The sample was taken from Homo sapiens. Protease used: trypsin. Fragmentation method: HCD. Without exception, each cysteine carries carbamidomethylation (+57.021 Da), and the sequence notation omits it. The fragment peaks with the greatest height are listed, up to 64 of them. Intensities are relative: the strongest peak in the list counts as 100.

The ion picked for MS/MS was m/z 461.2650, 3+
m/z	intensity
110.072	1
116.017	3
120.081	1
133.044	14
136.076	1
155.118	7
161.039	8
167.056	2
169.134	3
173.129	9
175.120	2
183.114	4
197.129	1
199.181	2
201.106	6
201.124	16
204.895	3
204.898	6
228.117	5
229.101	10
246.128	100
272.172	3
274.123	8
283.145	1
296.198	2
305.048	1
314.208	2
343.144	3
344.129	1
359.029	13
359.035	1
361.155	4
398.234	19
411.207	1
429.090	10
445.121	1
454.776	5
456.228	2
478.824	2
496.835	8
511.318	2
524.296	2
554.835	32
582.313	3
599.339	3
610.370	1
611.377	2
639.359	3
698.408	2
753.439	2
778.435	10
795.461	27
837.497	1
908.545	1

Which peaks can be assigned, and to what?
- y1+ +R, 175.120
- y2+ +P, 272.172
- y5+ +NGR, 599.339
- y6+ +V, 698.408
- y7+ +P, 795.461
- y7++, 398.234
- y8+ +I, 908.545
- y8++, 454.776
- y9++ +L, 511.318
- y10++ +S, 554.835
- y11++ +I, 611.377
- b2+ +CI, 274.123
- b3+ +S, 361.155
- y5-NH3+, 582.313
- y7-NH3+, 778.435
- b3-H2O+, 343.144
- b4-H2O+, 456.228
- a1+, 133.044
- a2+, 246.128
- int(PV-CO), 169.134
- int(IS-CO), 173.129
- int(IS-H2O), 183.114
- int(PV), 197.129
- int(IS), 201.124
- int(ISL-H2O), 296.198
- int(ISL), 314.208
- int(PVNGR), 524.296

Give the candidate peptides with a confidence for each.
CISLIPVNGRPR
Confidence: near certain, 99%

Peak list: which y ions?
y1, y2, y5, y6, y7, y8, y9, y10 and y11.

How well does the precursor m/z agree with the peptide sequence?
Referenced to the computed m/z of 461.2626, the error is +5.2 ppm.

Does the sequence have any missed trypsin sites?
None present.

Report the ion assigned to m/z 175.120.
It is y1+ at m/z 175.120: the last residue (R), charge 1+.